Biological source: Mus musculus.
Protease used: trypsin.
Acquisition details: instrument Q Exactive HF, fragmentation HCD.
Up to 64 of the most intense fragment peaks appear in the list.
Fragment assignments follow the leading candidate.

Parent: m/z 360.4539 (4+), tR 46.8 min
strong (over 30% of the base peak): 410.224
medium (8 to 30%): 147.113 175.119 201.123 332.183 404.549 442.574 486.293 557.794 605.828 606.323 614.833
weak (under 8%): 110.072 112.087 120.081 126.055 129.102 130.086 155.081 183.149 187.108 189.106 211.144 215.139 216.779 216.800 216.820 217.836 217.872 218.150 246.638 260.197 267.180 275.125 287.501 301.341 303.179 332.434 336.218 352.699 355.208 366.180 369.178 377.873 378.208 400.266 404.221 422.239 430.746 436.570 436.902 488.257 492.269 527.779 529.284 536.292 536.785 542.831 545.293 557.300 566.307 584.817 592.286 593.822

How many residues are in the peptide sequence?
Length: 12 residues.

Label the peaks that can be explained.
175.119: y1 +R, 352.699: y5++, 430.746: y6++ +R, 287.501: y6+++, 488.257: y7++ +D, 566.307: y9++ +GV, 377.873: y9+++, 614.833: y10++ +P, 410.224: y10+++, 442.574: y11+++ +P, 332.183: y11++++, 211.144: b2 +LP, 529.284: y8-NH3++, 557.300: y9-H2O++, 557.794: y9-NH3++, 605.828: y10-H2O++, 606.323: y10-NH3++, 183.149: a2, 155.081: int. PG, 369.178: int. PGVD, 112.087: imm(R-NH3), 332.434: y11++++ isotope, 378.208: y9+++ isotope

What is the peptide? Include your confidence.
  LPPGVDRMRLER: 0.99